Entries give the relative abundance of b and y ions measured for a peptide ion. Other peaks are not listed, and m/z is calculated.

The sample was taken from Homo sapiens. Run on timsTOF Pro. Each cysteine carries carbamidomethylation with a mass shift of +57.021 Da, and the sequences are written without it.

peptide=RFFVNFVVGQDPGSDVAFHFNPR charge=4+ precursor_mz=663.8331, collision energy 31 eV
pico 533.283 intens. 100 <y4>
pico 494.262 intens. 91 <y8++>
pico 304.177 intens. 80 <b2>
pico 672.328 intens. 73 <y12++>
pico 655.338 intens. 70 <b11++>
pico 910.493 intens. 66 <b7>
pico 921.450 intens. 61 <y17++>
pico 1102.543 intens. 61 <y9>
pico 822.382 intens. 60 <y15++>
pico 811.425 intens. 53 <b6>
pico 664.357 intens. 52 <b5>
pico 871.916 intens. 52 <y16++>
pico 987.516 intens. 41 <y8>
pico 817.410 intens. 38 <y6>
pico 1343.649 intens. 32 <y12>
pico 888.448 intens. 32 <y7>
pico 1309.669 intens. 30 <b11>
pico 1458.676 intens. 28 <y13>
pico 670.342 intens. 23 <y5>
pico 1246.596 intens. 6 <y11>

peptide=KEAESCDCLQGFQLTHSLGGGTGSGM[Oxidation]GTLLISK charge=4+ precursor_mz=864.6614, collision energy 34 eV
pico 833.864 intens. 100 <b14++>
pico 511.781 intens. 72 <y10++>
pico 234.145 intens. 59 <y2>
pico 1052.975 intens. 59 <b18++>
pico 952.001 intens. 58 <y20++>
pico 468.265 intens. 55 <y9++>
pico 547.218 intens. 55 <b9++>
pico 258.145 intens. 55 <b2>
pico 844.935 intens. 53 <y18++>
pico 895.459 intens. 51 <y19++>
pico 1089.565 intens. 51 <y22++>
pico 820.314 intens. 50 <b7>
pico 590.816 intens. 46 <y12++>
pico 731.466 intens. 43 <y7>
pico 611.247 intens. 41 <b10++>
pico 878.502 intens. 39 <y8>
pico 573.397 intens. 38 <y5>
pico 1138.507 intens. 38 <b21++>
pico 1118.076 intens. 37 <y23++>
pico 1289.568 intens. 34 <b25++>
pico 647.837 intens. 33 <y14++>
pico 777.322 intens. 33 <b13++>
pico 1081.486 intens. 32 <b19++>
pico 1079.577 intens. 30 <y11>
pico 935.523 intens. 25 <y9>
pico 996.433 intens. 25 <b17++>
pico 1189.031 intens. 25 <b22++>
pico 1261.058 intens. 25 <b24++>
pico 458.225 intens. 24 <b4>
pico 1093.429 intens. 24 <b9>
pico 1022.555 intens. 22 <y10>
pico 674.445 intens. 19 <y6>
pico 460.313 intens. 18 <y4>
pico 676.348 intens. 12 <y15++>
pico 347.229 intens. 11 <y3>

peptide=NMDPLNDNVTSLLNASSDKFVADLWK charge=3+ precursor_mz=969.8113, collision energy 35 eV
pico 897.475 intens. 100 <y16++>
pico 246.091 intens. 80 <b2>
pico 947.999 intens. 80 <y17++>
pico 361.118 intens. 77 <b3>
pico 1231.579 intens. 75 <b23++>
pico 1331.672 intens. 72 <y24++>
pico 1169.090 intens. 66 <y21++>
pico 632.340 intens. 64 <y5>
pico 1274.158 intens. 63 <y23++>
pico 797.417 intens. 58 <y14++>
pico 1295.663 intens. 52 <y11>
pico 914.367 intens. 51 <b8>
pico 997.533 intens. 50 <y18++>
pico 1112.068 intens. 25 <y20++>

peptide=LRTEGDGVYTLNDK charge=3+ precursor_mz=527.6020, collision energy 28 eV
pico 729.353 intens. 100 <b7>
pico 590.314 intens. 79 <y5>
pico 753.378 intens. 60 <y6>
pico 828.421 intens. 55 <b8>
pico 489.267 intens. 49 <y4>
pico 557.304 intens. 46 <b5>
pico 376.183 intens. 36 <y3>

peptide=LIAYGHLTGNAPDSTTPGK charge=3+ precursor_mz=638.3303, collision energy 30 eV
pico 655.356 intens. 100 <b6>
pico 705.341 intens. 99 <y7>
pico 401.701 intens. 65 <y8++>
pico 808.389 intens. 64 <y16++>
pico 437.219 intens. 60 <y9++>
pico 301.187 intens. 59 <y3>
pico 556.298 intens. 57 <b11++>
pico 298.213 intens. 56 <b3>
pico 843.908 intens. 56 <y17++>
pico 726.857 intens. 53 <y15++>
pico 873.431 intens. 47 <y9>
pico 590.314 intens. 40 <y6>
pico 1044.496 intens. 38 <y11>
pico 768.440 intens. 26 <b7>
pico 1258.627 intens. 26 <y13>
pico 1040.552 intens. 24 <b10>
pico 1452.708 intens. 23 <y15>
pico 802.394 intens. 15 <y8>
pico 1145.543 intens. 13 <y12>
pico 1111.589 intens. 12 <b11>

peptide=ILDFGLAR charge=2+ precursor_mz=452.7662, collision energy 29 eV
pico 678.357 intens. 100 <y6>
pico 563.330 intens. 51 <y5>
pico 791.441 intens. 46 <y7>
pico 246.156 intens. 17 <y2>
pico 416.262 intens. 17 <y4>
pico 342.202 intens. 15 <b3>
pico 546.292 intens. 14 <b5>
pico 359.240 intens. 13 <y3>

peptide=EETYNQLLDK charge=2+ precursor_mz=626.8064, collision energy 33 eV
pico 730.409 intens. 100 <y6>
pico 375.224 intens. 80 <y3>
pico 616.366 intens. 70 <y5>
pico 893.473 intens. 66 <y7>
pico 991.473 intens. 53 <b8>
pico 488.308 intens. 50 <y4>
pico 765.305 intens. 38 <b6>
pico 994.520 intens. 23 <y8>

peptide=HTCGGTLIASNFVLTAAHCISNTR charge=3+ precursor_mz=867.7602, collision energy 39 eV
pico 565.772 intens. 100 <y10++>
pico 614.235 intens. 87 <b6>
pico 881.439 intens. 86 <y16++>
pico 479.730 intens. 80 <y8++>
pico 622.314 intens. 77 <y11++>
pico 679.830 intens. 77 <b13++>
pico 994.523 intens. 72 <y18++>
pico 1182.083 intens. 70 <y22++>
pico 1029.489 intens. 64 <y9>
pico 590.326 intens. 63 <y5>
pico 1130.537 intens. 61 <y10>
pico 477.242 intens. 54 <y4>
pico 750.356 intens. 54 <y6>
pico 1006.477 intens. 51 <b19++>
pico 911.440 intens. 44 <b9>
pico 887.415 intens. 42 <y7>
pico 727.319 intens. 34 <b7>
pico 998.472 intens. 34 <b10>
pico 736.372 intens. 26 <b14++>
pico 1259.584 intens. 25 <b12>
pico 958.452 intens. 23 <y8>
pico 840.403 intens. 18 <b8>
pico 1358.652 intens. 15 <b13>
pico 822.414 intens. 8 <b16++>
pico 1112.515 intens. 6 <b11>
pico 1243.621 intens. 6 <y11>

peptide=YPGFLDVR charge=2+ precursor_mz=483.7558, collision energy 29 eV
pico 706.388 intens. 100 <y6>
pico 803.441 intens. 84 <y7>
pico 389.214 intens. 51 <y3>
pico 502.298 intens. 44 <y4>
pico 649.367 intens. 39 <y5>
pico 274.187 intens. 33 <y2>
pico 693.324 intens. 11 <b6>

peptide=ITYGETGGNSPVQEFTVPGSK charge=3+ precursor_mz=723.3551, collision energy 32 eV
pico 388.219 intens. 100 <y4>
pico 588.335 intens. 41 <y6>
pico 864.446 intens. 31 <y8>
pico 594.817 intens. 27 <y11++>
pico 980.432 intens. 23 <b10>
pico 665.314 intens. 20 <b6>
pico 564.266 intens. 19 <b5>
pico 1027.987 intens. 18 <y20++>
pico 1433.654 intens. 18 <b14>
pico 893.400 intens. 17 <b9>
pico 977.463 intens. 17 <y19++>
pico 234.145 intens. 17 <y2>
pico 992.505 intens. 17 <y9>
pico 1176.553 intens. 12 <b12>
pico 735.404 intens. 12 <y7>
pico 487.287 intens. 11 <y5>
pico 1091.573 intens. 11 <y10>
pico 1188.626 intens. 10 <y11>

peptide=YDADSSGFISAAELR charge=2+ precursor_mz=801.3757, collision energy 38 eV
pico 279.098 intens. 100 <b2>
pico 963.526 intens. 65 <y9>
pico 350.135 intens. 59 <b3>
pico 288.203 intens. 54 <y2>
pico 488.283 intens. 49 <y4>
pico 759.436 intens. 43 <y7>
pico 1050.558 intens. 43 <y10>
pico 646.352 intens. 40 <y6>
pico 696.247 intens. 39 <b7>
pico 465.162 intens. 35 <b4>
pico 1137.590 intens. 35 <y11>
pico 417.246 intens. 32 <y3>
pico 843.316 intens. 31 <b8>
pico 1252.617 intens. 28 <y12>
pico 1438.681 intens. 25 <y14>
pico 906.504 intens. 24 <y8>
pico 552.194 intens. 23 <b5>

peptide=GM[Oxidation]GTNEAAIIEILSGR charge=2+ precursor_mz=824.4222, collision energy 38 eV
pico 319.172 intens. 100 <y3>
pico 545.341 intens. 57 <y5>
pico 432.257 intens. 56 <y4>
pico 606.219 intens. 47 <b6>
pico 1216.588 intens. 42 <b12>
pico 1443.780 intens. 37 <y14>
pico 674.383 intens. 35 <y6>
pico 787.467 intens. 35 <y7>
pico 900.551 intens. 33 <y8>
pico 1042.625 intens. 33 <y10>
pico 971.588 intens. 25 <y9>
pico 677.256 intens. 24 <b7>
pico 1171.668 intens. 22 <y11>

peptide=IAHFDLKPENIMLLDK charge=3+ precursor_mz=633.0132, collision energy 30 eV
pico 322.187 intens. 100 <b3>
pico 584.283 intens. 89 <b5>
pico 705.366 intens. 82 <b12++>
pico 788.426 intens. 81 <y13++>
pico 536.789 intens. 77 <y9++>
pico 1072.571 intens. 63 <y9>
pico 697.367 intens. 53 <b6>